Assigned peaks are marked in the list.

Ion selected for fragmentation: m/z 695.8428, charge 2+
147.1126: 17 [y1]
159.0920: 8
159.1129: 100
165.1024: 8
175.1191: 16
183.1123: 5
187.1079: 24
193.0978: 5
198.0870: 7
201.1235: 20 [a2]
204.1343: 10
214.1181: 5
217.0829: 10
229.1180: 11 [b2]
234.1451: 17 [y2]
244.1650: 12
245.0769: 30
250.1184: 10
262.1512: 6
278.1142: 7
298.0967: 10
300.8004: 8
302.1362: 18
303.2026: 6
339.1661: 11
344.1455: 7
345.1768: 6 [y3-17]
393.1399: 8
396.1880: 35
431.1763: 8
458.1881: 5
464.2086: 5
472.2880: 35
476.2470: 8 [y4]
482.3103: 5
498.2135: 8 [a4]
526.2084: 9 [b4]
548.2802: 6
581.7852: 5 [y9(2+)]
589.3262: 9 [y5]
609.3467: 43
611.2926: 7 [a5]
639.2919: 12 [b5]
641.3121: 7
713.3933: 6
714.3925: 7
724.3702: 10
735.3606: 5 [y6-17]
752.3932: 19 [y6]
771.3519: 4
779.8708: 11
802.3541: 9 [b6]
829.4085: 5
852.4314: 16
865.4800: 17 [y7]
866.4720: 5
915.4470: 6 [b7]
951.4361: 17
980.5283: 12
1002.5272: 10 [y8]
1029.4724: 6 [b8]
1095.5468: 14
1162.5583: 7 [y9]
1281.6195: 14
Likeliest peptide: VEC[Carbamidomethyl]HLYLNQSK
ID confidence: very high, 99%
Modifications: carbamidomethylation on C3
Elemental formula: C60H95N17O19S
Calculated mass: 1389.6711 Da
Cleavages seen: 9 of 10
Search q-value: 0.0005
Observed mass: 1389.671 Da

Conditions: The sample was prepared from Rattus norvegicus. Liver homogenized in sodium deoxycholate buffer, reduced/alkylated (TCEP, chloroacetamide), trypsin digested, SDB-RPS StageTip cleanup; nanoLC C18 120 min gradient, Q Exactive HF-X DDA top20 HCD positive mode; MaxQuant LFQ. The sample: strain: Sprague-Dawley; material: liver; treatment: disulfiram; dose: 100 mg/kg body weight; medium: standard diet; time: 12 weeks. Peptides were produced with trypsin as the protease. Fragmented by HCD.